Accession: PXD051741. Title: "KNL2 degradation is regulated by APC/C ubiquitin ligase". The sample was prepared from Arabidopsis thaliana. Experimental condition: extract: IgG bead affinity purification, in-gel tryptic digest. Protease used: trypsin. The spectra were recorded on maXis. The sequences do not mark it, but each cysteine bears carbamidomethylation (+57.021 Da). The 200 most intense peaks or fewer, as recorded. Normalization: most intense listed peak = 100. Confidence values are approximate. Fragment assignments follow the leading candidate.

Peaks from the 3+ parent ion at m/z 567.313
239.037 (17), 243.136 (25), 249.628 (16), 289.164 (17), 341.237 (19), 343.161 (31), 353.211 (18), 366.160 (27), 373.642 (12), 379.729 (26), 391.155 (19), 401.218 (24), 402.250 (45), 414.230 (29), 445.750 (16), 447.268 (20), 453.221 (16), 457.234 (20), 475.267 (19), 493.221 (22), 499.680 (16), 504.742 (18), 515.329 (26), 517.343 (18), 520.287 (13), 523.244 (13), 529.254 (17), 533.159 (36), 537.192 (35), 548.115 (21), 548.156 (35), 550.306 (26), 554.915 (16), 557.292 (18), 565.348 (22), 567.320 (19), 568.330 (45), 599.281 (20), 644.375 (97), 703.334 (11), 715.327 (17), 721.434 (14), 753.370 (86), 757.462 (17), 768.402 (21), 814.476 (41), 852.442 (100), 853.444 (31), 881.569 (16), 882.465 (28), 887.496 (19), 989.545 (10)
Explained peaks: 289.164 is y(2) | 402.250 is y(3) | 515.329 is y(4) | 644.375 is y(5) | 757.462 is y(6) | 814.476 is y(7) | 343.161 is b(3) | 520.287 is y(9)-17(2+)
Suggested sequence: DNLLSTLEGIEILNR - 99%
Molecular formula: C73H126N20O26; Cleavages seen: 7 of 14; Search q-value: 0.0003